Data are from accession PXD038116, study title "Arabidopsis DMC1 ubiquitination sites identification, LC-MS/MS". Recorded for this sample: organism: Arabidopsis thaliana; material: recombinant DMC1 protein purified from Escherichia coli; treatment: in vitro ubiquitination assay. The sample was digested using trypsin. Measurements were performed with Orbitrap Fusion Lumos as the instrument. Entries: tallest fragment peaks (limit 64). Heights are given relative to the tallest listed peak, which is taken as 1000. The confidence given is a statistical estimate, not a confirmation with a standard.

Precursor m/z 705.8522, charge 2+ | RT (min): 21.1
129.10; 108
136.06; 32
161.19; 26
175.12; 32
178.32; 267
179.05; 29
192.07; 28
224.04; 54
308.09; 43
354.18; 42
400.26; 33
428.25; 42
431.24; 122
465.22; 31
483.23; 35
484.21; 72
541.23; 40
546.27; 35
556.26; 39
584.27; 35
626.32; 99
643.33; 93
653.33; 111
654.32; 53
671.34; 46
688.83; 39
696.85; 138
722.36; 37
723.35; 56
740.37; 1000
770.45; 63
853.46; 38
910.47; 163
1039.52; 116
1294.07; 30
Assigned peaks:
- 175.12: y1
- 431.24: y3
- 546.27: y4
- 643.33: y5
- 740.37: y6
- 853.46: y7
- 910.47: y8
- 1039.52: y9
- 671.34: b6
- 722.36: y6-H2O
- 723.35: y6-NH3
- 354.18: b3-H2O
- 483.23: b4-H2O
- 484.21: b4-NH3
- 541.23: b5-NH3
- 653.33: b6-H2O
- 654.32: b6-NH3
- 696.85: precursor-H2O 2+
Possible sequences:
1) QDKEGIPPDQQR | 0.99
PTMs: none | Elemental formula: C58H95N19O22 | Peptide ends: one end was not made by the enzyme | Order taken from the database: Q1-K3